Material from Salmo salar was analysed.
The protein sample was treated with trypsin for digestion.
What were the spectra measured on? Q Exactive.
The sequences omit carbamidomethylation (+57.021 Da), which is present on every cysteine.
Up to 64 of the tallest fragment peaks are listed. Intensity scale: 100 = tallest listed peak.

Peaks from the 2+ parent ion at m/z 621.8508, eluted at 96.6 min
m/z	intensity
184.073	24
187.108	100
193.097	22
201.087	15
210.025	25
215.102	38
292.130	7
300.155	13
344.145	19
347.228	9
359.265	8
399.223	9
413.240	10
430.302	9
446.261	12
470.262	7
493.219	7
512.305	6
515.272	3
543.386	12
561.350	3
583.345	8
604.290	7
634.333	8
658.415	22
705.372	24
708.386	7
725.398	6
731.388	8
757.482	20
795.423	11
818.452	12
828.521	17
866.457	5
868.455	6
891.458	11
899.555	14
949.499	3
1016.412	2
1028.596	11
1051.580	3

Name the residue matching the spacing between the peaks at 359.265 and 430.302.
Delta = 71.037; match: alanine (A) (residue mass 71.037).

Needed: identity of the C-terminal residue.
Lysine (K)

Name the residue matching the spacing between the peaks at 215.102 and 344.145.
The spacing of 129.043 matches glutamate (E), whose residue mass is 129.043.

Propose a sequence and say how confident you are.
DVEAAVDLALVK
Posterior probability: 0.99

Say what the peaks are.
a2+ = 187.108, EA internal = 201.087, b2+ = 215.102, VEA internal = 300.155, b3+ = 344.145, y3+ = 359.265, AVDL internal = 399.223, DLAL internal = 413.240, y4+ = 430.302, y5+ = 543.386, y6+ = 658.415, y7+ = 757.482, y8+ = 828.521, y9+ = 899.555, y10+ = 1028.596

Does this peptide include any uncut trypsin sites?
No missed cleavages.

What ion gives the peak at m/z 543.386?
The peak at m/z 543.386 is assigned to y5+, which represents the last 5 residues (LALVK), charge 1+.